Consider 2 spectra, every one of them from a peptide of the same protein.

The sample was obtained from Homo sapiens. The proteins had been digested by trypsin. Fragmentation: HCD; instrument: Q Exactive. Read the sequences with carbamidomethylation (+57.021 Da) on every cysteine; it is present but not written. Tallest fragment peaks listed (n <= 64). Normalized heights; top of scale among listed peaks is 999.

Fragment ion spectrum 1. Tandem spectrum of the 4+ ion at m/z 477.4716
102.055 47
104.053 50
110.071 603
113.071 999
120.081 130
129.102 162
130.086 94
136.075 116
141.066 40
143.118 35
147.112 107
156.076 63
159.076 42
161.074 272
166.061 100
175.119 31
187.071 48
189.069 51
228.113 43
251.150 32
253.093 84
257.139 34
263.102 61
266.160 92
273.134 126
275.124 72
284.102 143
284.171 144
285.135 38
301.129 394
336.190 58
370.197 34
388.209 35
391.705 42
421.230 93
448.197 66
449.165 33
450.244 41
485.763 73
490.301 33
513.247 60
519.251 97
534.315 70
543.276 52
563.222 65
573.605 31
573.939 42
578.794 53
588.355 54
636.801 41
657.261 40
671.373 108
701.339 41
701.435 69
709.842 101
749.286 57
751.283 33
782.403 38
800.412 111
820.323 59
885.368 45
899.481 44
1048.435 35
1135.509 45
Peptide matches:
#1 GMYHFDADAVEHLHHK [99%]
Peaks accounted for: y(1) = 147.11 | y(2) = 284.17 | y(3) = 421.23 | y(4) = 534.32 | y(5) = 671.37 | y(5) 2+ = 336.19 | y(6) = 800.41 | y(7) = 899.48 | y(7) 2+ = 450.24 | y(8) 2+ = 485.76 | y(9) 2+ = 543.28 | y(10) 2+ = 578.79 | y(12) 2+ = 709.84 | y(13) 3+ = 519.25 | y(14) 3+ = 573.61 | b(2) = 189.07 | b(6) = 751.28 | y(1)-H2O = 129.10 | y(1)-NH3 = 130.09 | y(2)-H2O = 266.16 | y(6)-H2O = 782.40 | y(6)-H2O 2+ = 391.71 | a(2) = 161.07 | DA-CO internal = 159.08 | DA internal = 187.07 | HL internal = 251.15 | HF-CO internal = 257.14 | FD internal = 263.10 | YH-CO internal = 273.13 | HH internal = 275.12 | HF internal = 285.14 | YH internal = 301.13 | HLH internal = 388.21 | YHF internal = 448.20 | FDAD internal = 449.17 | YHFD internal = 563.22 | imm. E = 102.06 | imm. M = 104.05 | imm. H = 110.07 | imm. F = 120.08 | imm. Y = 136.08 | y(14) 3+ isotope = 573.94

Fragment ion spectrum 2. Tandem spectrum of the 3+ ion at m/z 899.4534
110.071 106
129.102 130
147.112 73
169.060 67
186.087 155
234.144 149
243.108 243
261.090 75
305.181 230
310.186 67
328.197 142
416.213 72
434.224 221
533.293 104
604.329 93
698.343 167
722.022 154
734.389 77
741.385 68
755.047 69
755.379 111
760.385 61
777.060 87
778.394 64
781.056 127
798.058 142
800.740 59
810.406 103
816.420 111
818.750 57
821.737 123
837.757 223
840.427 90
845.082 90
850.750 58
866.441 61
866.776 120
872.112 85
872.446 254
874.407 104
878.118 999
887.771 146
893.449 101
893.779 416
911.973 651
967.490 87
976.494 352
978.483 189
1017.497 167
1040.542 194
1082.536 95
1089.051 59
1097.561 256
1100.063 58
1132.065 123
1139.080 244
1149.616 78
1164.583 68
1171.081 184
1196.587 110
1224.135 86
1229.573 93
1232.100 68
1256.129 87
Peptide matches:
#1 GQGIM(ox)NKEPAVIGRPDFEHAVEASK [99%]
Peaks accounted for: y(1) = 147.11 | y(2) = 234.14 | y(3) = 305.18 | y(4) = 434.22 | y(5) = 533.29 | y(6) = 604.33 | y(7) = 741.39 | y(9) = 1017.50 | y(11) = 1229.57 | y(14) 2+ = 778.39 | y(17) 2+ = 911.97 | y(18) 2+ = 976.49 | y(19) 2+ = 1040.54 | y(20) 2+ = 1097.56 | y(21) 2+ = 1171.08 | y(22) 3+ = 818.75 | y(23) 2+ = 1256.13 | y(23) 3+ = 837.76 | b(2) = 186.09 | b(3) = 243.11 | b(8) = 874.41 | b(14) 2+ = 734.39 | b(16) 2+ = 840.43 | b(18) 2+ = 978.48 | b(20) 2+ = 1082.54 | b(21) 2+ = 1132.07 | b(22) 2+ = 1196.59 | b(23) 2+ = 1232.10 | y(1)-H2O = 129.10 | y(4)-H2O = 416.21 | y(18)-H2O 2+ = 967.49 | y(20)-NH3 2+ = 1089.05 | y(21)-CH4SO 2+ = 1139.08 | y(23)-CH4SO 2+ = 1224.14 | b(2)-NH3 = 169.06 | b(8)-CH4SO = 810.41 | precursor-CH4SO 3+ = 878.12 | precursor-H2O 3+ = 893.45 | precursor-NH3 3+ = 893.78 | imm. H = 110.07

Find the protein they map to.
Nebulette (NEBL, O76041).

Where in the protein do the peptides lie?
GQGIMNKEPAVIGRPDFEHAVEASK (200-224), GMYHFDADAVEHLHHK (313-328).

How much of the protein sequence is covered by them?
That is 41 of 1014 residues, so 4%.